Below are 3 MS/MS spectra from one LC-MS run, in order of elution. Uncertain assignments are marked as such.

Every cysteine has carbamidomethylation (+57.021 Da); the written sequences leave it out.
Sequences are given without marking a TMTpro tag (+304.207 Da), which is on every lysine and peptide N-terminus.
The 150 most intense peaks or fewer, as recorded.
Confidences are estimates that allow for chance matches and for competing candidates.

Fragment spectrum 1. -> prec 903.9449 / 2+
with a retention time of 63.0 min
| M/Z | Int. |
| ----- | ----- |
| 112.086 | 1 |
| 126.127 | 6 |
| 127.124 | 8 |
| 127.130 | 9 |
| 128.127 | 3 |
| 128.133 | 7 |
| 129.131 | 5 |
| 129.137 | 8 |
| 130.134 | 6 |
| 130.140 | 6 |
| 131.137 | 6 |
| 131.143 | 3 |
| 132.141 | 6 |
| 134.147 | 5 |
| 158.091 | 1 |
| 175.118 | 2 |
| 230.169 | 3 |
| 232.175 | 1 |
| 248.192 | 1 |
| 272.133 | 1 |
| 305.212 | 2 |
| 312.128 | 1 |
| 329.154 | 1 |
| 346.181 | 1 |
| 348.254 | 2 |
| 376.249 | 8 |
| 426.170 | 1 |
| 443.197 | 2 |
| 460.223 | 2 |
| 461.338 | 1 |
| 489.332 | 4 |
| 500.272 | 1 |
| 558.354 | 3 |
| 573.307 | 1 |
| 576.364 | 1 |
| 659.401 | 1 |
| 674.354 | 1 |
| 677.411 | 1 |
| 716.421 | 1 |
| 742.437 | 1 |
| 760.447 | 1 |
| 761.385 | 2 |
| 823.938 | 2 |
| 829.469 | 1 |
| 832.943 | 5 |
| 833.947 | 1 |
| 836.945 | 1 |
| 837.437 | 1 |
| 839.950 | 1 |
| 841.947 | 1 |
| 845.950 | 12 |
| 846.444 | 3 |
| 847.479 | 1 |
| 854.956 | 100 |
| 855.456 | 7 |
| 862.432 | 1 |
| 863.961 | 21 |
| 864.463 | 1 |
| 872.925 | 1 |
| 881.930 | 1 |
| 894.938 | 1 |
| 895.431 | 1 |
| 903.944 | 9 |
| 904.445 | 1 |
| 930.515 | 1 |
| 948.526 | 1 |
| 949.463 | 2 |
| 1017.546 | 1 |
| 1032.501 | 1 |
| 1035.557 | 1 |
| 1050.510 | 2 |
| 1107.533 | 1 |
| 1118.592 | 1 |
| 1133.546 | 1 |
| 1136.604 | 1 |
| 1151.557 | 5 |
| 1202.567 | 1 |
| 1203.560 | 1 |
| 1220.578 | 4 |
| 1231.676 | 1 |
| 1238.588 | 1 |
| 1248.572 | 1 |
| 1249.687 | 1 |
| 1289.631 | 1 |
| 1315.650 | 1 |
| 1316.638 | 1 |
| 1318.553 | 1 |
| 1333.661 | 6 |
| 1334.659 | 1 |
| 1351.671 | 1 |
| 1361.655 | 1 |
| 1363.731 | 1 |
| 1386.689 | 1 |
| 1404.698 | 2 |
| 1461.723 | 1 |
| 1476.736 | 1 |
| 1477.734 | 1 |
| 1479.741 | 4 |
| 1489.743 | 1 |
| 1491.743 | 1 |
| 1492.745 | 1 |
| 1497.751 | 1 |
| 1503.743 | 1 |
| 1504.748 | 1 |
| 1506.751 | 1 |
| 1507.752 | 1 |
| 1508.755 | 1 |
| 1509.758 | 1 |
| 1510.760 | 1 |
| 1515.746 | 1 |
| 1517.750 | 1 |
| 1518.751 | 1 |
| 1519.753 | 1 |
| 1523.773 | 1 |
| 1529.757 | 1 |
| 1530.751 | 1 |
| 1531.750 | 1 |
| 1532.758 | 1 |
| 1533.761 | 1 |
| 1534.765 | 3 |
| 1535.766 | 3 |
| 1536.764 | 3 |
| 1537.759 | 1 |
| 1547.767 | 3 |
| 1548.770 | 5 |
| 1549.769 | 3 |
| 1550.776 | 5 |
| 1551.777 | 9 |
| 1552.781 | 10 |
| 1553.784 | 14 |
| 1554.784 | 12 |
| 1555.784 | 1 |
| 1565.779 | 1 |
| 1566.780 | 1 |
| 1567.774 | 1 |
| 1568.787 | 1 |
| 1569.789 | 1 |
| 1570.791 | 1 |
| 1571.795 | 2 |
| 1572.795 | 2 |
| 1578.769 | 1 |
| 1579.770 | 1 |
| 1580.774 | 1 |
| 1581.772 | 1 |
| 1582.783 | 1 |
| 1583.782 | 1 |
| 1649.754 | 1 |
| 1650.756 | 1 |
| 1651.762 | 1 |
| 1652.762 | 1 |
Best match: ALS[Phospho]TTSTSTINGNR, 98%
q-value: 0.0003 | Measured neutral mass: 1805.875 Da
Identified fragments:
- precursor-H3PO4(2+), 854.956
- reporter ion, 127.130
- precursor(2+), 903.944
- b1, 376.249
- reporter ion, 127.124
- reporter ion, 129.137
- precursor-H3PO4(2+)+i, 855.456
- reporter ion, 128.133
- reporter ion, 131.137
- y13-H3PO4, 1333.661
- reporter ion, 130.140
- reporter ion, 130.134
- reporter ion, 132.141
- reporter ion, 126.127
- reporter ion, 129.131
- y11, 1151.557
- reporter ion, 134.147
- y12-H3PO4, 1220.578
- b2, 489.332
- reporter ion, 128.127
- b3-H3PO4, 558.354
- reporter ion, 131.143
- y9, 949.463
- a1, 348.254
- y10, 1050.510
- y1, 175.118
- y4, 460.223
- intact tag, 305.212
- y4-NH3, 443.197
- y7, 761.385
- y8, 862.432
- precursor-H2O(2+), 894.938
- y5, 573.307
- y6, 674.354
- y3, 346.181
- b4-H3PO4, 659.401
- b5-H3PO4, 760.447
- b9-H3PO4, 1136.604
- a2, 461.338
- b10-H3PO4, 1249.687
- b7-H3PO4, 948.526
- y2-NH3, 272.133
- b6-H3PO4, 847.479
- b8-H3PO4, 1035.557
- y12, 1318.553
- b11-H3PO4, 1363.731
- y13-H3PO4+i, 1334.659
- y1-NH3, 158.091
- y10-H2O, 1032.501
- precursor(2+)+i, 904.445
- y3-NH3, 329.154
- immonium R-NH3, 112.086

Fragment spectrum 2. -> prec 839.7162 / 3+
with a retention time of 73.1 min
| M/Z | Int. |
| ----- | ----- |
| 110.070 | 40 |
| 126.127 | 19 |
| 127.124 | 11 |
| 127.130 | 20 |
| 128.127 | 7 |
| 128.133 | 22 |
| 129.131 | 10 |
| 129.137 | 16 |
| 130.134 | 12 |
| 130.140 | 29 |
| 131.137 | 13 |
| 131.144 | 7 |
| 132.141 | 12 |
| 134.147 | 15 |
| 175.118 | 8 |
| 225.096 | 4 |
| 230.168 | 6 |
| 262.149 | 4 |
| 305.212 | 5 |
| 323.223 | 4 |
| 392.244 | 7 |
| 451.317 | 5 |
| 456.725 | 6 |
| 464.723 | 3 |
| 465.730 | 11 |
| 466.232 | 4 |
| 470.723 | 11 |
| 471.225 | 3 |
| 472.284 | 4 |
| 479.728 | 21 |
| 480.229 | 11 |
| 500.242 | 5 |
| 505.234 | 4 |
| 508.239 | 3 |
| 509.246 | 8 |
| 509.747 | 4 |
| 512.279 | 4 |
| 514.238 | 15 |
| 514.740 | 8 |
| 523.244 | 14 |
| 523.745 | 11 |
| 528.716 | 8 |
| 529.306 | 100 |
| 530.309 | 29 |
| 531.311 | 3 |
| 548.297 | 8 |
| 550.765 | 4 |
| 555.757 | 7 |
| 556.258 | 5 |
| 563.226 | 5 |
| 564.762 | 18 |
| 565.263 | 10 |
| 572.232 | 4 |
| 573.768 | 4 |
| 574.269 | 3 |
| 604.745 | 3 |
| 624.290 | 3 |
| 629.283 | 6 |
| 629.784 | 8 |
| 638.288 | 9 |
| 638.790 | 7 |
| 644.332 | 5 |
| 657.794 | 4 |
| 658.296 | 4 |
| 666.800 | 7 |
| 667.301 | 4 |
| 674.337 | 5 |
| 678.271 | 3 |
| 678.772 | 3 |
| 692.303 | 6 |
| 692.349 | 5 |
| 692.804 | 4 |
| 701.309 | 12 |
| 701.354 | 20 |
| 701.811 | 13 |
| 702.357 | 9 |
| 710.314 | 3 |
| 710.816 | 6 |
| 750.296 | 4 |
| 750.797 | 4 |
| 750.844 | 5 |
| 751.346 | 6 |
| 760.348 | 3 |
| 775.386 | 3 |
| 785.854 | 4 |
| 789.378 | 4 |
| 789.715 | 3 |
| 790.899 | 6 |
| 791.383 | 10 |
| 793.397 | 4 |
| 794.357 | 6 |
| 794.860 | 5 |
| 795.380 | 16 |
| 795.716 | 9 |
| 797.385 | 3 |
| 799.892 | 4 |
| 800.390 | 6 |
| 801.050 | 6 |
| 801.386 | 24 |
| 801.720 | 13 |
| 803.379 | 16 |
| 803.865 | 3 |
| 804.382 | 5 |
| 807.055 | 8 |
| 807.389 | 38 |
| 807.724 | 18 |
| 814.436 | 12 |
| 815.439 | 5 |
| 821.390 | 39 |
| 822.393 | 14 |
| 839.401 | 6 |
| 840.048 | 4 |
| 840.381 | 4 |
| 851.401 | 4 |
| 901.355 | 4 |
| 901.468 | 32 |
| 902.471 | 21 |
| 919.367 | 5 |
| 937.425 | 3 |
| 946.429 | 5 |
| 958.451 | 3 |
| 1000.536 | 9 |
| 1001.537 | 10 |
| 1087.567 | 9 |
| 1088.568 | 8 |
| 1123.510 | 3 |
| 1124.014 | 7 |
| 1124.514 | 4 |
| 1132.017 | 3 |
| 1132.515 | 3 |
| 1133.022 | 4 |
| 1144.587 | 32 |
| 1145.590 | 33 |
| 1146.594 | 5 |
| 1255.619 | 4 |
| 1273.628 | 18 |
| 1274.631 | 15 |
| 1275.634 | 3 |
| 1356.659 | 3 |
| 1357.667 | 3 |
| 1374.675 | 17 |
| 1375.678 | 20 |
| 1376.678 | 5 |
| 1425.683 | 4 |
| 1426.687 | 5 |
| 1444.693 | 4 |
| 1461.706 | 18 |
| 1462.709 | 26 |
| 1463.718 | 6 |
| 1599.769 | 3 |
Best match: SSS[Phospho]GSEHSTEGSVSLGDGPLSR, 45%; SS[Phospho]SGSEHSTEGSVSLGDGPLSR, 40%; SSSGS[Phospho]EHSTEGSVSLGDGPLSR, 10%; S[Phospho]SSGSEHSTEGSVSLGDGPLSR, 5%
Same sequence; the site is what is uncertain.
Measured neutral mass: 2516.127 Da
Identified fragments (best match):
- y5, 529.306
- immonium H, 110.070
- b6-H3PO4, 821.390
- y12+i, 1145.590
- y9, 901.468
- y12, 1144.587
- y5+i, 530.309
- reporter ion, 130.140
- y15+i, 1462.709
- reporter ion, 128.133
- b7-H3PO4(2+), 479.728
- y9+i, 902.471
- reporter ion, 127.130
- y7, 701.354
- y14+i, 1375.678
- reporter ion, 126.127
- y13, 1273.628
- y15, 1461.706
- y14, 1374.675
- reporter ion, 129.137
- y13+i, 1274.631
- reporter ion, 134.147
- b8-H3PO4(2+), 523.244
- b6-H3PO4+i, 822.393
- reporter ion, 131.137
- y8, 814.436
- reporter ion, 130.134
- reporter ion, 132.141
- b8-H3PO4(2+)+i, 523.745
- reporter ion, 127.124
- b7-H3PO4(2+)+i, 480.229
- reporter ion, 129.131
- y10+i, 1001.537
- y7+i, 702.357
- y10, 1000.536
- y11, 1087.567
- b10-H3PO4(2+), 638.288
- b3-H3PO4, 548.297
- b7(2+), 528.716
- precursor-H3PO4(3+), 807.055
- y11+i, 1088.568
- y1, 175.118
- b11-H3PO4(2+), 666.800
- reporter ion, 128.127
- reporter ion, 131.144
- b10-H3PO4(2+)+i, 638.790
- b1, 392.244
- y16(2+)+i, 800.390
- y15+2i, 1463.718
- y8+i, 815.439
- y14+2i, 1376.678
- b6, 919.367
- y12+2i, 1146.594
- y6, 644.332
- b5-H3PO4, 692.349
- b8-H2O(2+), 563.226
- intact tag, 305.212
- internal HS, 225.096
- b12-H2O(2+), 750.296
- b6-H2O, 901.355
- y16(2+), 799.892
- b11-H3PO4(2+)+i, 667.301
- b12-H2O(2+)+i, 750.797
- y15-NH3, 1444.693
- y4, 472.284
- b8(2+), 572.232
- y5-NH3, 512.279
- y13-H2O, 1255.619
- y2, 262.149
- b9-H3PO4(2+), 573.768
- b9-H3PO4(2+)+i, 574.269
- b12-H3PO4(2+), 710.314
- y13+2i, 1275.634
- b10-H2O(2+), 678.271
- y14-H2O+i, 1357.667
- y14-H2O, 1356.659
- b7-H3PO4, 958.451
- b10-H2O(2+)+i, 678.772
- y5+2i, 531.311

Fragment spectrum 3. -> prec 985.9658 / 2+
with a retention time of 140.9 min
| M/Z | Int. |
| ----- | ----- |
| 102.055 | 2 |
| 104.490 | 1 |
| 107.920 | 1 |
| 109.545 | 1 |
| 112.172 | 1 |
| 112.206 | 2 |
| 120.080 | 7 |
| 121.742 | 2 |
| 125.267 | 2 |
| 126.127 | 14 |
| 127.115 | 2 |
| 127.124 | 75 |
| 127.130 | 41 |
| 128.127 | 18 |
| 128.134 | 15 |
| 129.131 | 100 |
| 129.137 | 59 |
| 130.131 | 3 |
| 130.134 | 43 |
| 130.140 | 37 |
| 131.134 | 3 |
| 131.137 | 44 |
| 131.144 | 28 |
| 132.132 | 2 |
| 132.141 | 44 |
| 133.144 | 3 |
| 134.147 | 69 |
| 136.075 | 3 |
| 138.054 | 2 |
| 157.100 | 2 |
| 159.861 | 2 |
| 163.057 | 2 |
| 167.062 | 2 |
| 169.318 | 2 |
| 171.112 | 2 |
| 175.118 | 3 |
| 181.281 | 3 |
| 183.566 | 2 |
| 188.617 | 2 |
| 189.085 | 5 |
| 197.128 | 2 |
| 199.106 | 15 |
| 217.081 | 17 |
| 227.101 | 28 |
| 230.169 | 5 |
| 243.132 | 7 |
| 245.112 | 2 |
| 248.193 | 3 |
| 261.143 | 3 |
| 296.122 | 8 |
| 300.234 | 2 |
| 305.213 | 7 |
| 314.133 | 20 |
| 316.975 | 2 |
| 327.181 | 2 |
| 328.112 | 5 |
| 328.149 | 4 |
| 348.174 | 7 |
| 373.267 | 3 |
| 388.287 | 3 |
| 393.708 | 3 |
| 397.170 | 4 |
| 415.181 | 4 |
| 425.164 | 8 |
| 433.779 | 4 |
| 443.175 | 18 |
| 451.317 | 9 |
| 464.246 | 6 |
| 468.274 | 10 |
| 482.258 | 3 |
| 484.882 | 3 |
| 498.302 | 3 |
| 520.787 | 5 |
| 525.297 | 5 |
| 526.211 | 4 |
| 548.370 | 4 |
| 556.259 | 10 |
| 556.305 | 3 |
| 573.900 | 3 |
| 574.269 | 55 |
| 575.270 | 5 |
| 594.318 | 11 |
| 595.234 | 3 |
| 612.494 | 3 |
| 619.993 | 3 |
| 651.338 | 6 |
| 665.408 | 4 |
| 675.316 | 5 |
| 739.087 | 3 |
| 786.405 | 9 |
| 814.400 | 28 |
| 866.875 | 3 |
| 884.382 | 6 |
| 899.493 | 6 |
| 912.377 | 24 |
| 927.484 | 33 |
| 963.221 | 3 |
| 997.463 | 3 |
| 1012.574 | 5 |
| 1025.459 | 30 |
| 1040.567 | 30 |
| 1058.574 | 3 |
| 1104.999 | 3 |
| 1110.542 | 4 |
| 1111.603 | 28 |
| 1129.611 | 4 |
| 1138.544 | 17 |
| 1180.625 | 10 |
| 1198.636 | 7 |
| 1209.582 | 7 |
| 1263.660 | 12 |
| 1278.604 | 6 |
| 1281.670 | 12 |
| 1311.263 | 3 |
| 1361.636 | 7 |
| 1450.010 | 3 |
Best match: YGS[Phospho]GYLLASTPESEL, 99%
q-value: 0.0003 | Measured neutral mass: 1969.917 Da
Identified fragments:
- reporter ion, 129.131
- reporter ion, 127.124
- reporter ion, 134.147
- reporter ion, 129.137
- y5, 574.269
- reporter ion, 131.137
- reporter ion, 132.141
- reporter ion, 130.134
- reporter ion, 127.130
- reporter ion, 130.140
- b6-H3PO4, 927.484
- b7-H3PO4, 1040.567
- b6, 1025.459
- b8-H3PO4, 1111.603
- b5-H3PO4, 814.400
- reporter ion, 131.144
- internal PE, 227.101
- b5, 912.377
- internal PES, 314.133
- reporter ion, 128.127
- internal PESE, 443.175
- internal ES, 217.081
- b7, 1138.544
- reporter ion, 128.134
- internal TP, 199.106
- reporter ion, 126.127
- b3-H3PO4, 594.318
- y5-H2O, 556.259
- b1, 468.274
- internal PES-H2O, 296.122
- y3, 348.174
- intact tag, 305.213
- y2-H2O, 243.132
- b9-H3PO4, 1198.636
- b8, 1209.582
- b9-H2O, 1278.604
- a5, 884.382
- b4-H3PO4, 651.338
- internal ST, 189.085
- y6, 675.316
- y5+i, 575.270
- b2, 525.297
- a7, 1110.542
- internal STPE, 415.181
- internal TPE, 328.149
- reporter ion, 130.131
- a6, 997.463
- reporter ion, 133.144
- reporter ion, 131.134
- y2, 261.143
- immonium Y, 136.075
- internal TP-CO, 171.112
- immonium E, 102.055

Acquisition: The sample: fraction: 6. The enzyme used for digestion was trypsin. Note that fragmentation was by HCD.